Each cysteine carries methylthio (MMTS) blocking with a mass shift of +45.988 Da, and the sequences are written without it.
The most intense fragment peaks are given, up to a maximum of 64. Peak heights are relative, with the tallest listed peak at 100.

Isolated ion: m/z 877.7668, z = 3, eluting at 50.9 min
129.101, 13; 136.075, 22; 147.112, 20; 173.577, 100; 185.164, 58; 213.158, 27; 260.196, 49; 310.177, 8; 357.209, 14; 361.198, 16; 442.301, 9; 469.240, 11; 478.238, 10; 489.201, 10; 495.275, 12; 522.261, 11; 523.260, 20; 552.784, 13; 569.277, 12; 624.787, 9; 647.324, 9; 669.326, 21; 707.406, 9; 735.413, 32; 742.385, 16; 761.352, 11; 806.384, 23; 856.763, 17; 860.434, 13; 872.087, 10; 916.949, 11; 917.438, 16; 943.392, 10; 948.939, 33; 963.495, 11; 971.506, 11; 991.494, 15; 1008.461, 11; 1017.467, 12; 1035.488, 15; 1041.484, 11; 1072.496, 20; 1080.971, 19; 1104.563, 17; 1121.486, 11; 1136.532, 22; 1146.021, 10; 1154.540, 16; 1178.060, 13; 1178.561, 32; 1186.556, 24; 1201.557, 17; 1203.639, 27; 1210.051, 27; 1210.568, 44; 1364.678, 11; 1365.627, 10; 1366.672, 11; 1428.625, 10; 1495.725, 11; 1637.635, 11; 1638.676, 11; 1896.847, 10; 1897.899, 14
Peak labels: 147.112 is y1 +K, 260.196 is y2 +I, 522.261 is y4 +M[+15.9949]D, 669.326 is y5 +F, 806.384 is y6 +H, 1035.488 is y8 +TQ, 1136.532 is y9 +T, 1428.625 is y11 +YE, 1896.847 is y17, 948.939 is y17^2, 1017.467 is y18^2 +H, 1210.051 is y22^2, 213.158 is b2 +LV, 357.209 is b4 +SG, 735.413 is b7 +IQH, 1104.563 is b12, 552.784 is b12^2, 1203.639 is b13 +V, 1495.725 is b15 +YE, 1186.556 is b22^2, 129.101 is y1-H2O, 742.385 is y6-CH4SO, 624.787 is y10-NH3^2, 1008.461 is y18-H2O^2, 1072.496 is y19-H2O^2, 1178.060 is y22-CH4SO^2, 1201.557 is y22-NH3^2, 185.164 is a2, 872.087 is precursor-NH3^3, 469.240 is internal PGSAGV, 136.075 is imm Y, 1178.561 is y22-CH4SO^2 13C
Sequence: LVSGIQHPGSAGVYETTQHFM[+15.9949]DIK [99%]
Elemental formula: C116H179N31O37S
Calculated mass: 2630.2799 Da
Precursor mass error: -0.5 ppm
Intensity explained: 56%
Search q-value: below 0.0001
Protein match: Protein ERGIC-53 (Lman1, Q9D0F3)
Position in protein: 424-447
Protein's organism: Mus musculus

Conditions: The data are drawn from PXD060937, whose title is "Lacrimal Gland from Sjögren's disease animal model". Species: Mus musculus. Recorded for this sample: material: lacrimal gland; strain: NOR/LtJ (NOD-derived); health: Sjögren's disease model (dry eye); time: 38 weeks of age; extract: urea lysate, S-Trap tryptic digest. enzyme=trypsin. Run on Orbitrap Fusion ETD, fragmented with HCD.